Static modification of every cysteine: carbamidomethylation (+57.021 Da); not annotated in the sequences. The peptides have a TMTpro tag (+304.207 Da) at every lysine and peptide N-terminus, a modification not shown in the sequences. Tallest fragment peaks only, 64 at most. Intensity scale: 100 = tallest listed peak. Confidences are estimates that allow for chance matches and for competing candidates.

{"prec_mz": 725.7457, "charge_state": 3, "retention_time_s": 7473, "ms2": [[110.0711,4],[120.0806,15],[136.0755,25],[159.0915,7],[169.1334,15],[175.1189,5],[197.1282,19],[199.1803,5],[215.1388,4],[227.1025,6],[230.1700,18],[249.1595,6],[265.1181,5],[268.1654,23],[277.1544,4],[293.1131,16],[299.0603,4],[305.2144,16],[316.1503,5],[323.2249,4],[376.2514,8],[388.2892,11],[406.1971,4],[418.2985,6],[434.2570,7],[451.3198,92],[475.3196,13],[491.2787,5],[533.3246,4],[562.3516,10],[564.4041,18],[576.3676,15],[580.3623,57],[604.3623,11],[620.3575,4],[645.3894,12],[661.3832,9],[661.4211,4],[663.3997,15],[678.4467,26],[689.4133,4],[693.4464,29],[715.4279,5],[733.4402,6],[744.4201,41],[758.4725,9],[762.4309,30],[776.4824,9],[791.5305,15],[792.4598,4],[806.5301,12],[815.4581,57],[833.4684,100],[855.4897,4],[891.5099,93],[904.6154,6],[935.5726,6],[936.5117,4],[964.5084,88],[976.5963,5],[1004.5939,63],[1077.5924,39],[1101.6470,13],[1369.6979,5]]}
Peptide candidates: {"EGLGTAMLYELIEK": 0.99}
Mass error: -0.1 ppm | Intensity explained: 58% | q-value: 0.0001 | Protein: E3 ubiquitin-protein ligase RNF25 (Rnf25, Q9QZR0) | Protein's organism: Mus musculus | Observed mass: 2174.215 Da
Labelled peaks: {"immonium Y": 136.0755, "LY-CO internal": 249.1595, "YE-CO internal": 265.1181, "LY internal": 277.1544, "YE internal": 293.1131, "whole tag": 305.2144, "LYE internal": 406.1971, "b1": 434.2570, "y1": 451.3198, "b2": 491.2787, "y2-H2O": 562.3516, "a3": 576.3676, "y2": 580.3623, "b3": 604.3623, "b4": 661.3832, "y3": 693.4464, "b5-H2O": 744.4201, "b5": 762.4309, "y4": 806.5301, "b6-H2O": 815.4581, "b6": 833.4684, "y5": 935.5726, "a7": 936.5117, "b7": 964.5084, "b8": 1077.5924, "b10": 1369.6979}
Looks chimeric with: AVTSLDLPVAIINLK/3 at m/z 725.79, with b2 475.3196, y2 564.4041, b4 663.3997, y3 678.4467, b5 776.4824, y4 791.5305, b6 891.5099, y5 904.6154, b7 1004.5939, b8 1101.6470

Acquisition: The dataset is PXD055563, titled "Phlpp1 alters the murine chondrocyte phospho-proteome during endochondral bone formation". The sample analysed here came from Mus musculus. The sample: material: chondrocytes; extract: total protein (unenriched); fraction: 08. The proteins had been digested by trypsin. Instrument = Orbitrap Fusion Lumos.